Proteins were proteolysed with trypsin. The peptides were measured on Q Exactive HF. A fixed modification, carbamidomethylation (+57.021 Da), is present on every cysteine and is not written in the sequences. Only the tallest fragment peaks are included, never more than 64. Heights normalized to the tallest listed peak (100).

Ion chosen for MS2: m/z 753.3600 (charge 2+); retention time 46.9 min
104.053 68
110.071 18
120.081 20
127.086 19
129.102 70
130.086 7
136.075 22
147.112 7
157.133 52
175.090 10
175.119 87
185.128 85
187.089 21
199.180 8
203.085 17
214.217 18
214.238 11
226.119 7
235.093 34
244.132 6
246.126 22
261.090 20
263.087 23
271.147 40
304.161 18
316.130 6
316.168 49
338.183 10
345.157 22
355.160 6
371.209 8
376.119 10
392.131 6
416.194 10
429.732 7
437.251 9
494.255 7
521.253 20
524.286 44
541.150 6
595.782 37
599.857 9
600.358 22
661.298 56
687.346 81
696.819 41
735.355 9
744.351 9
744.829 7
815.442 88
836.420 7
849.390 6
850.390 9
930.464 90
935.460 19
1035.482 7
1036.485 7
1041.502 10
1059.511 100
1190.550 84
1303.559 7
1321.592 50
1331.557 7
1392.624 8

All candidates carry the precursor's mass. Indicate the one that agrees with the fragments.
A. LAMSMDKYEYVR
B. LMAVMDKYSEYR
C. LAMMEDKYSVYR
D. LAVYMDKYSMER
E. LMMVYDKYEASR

C. The matched b and y ions number 10 for A, 8 for B, 16 for C, 7 for D and 3 for E.

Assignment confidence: 99%
Ion assignments: 175.12: y1, 338.18: y2, 437.25: y3, 524.29: y4, 687.35: y5, 815.44: y6, 930.46: y7, 1059.51: y8, 1190.55: y9, 595.78: y9^2, 1321.59: y10, 661.30: y10^2, 1392.62: y11, 696.82: y11^2, 185.13: b2, 316.17: b3, 1041.50: y8-H2O, 521.25: y8-H2O^2, 157.13: a2, 744.35: p-H2O^2, 175.09: int(AM-CO), 203.09: int(AM), 235.09: int(MM-CO), 261.09: int(ME), 263.09: int(MM), 376.12: int(MED), 392.13: int(MME), 104.05: imm(M), 136.08: imm(Y)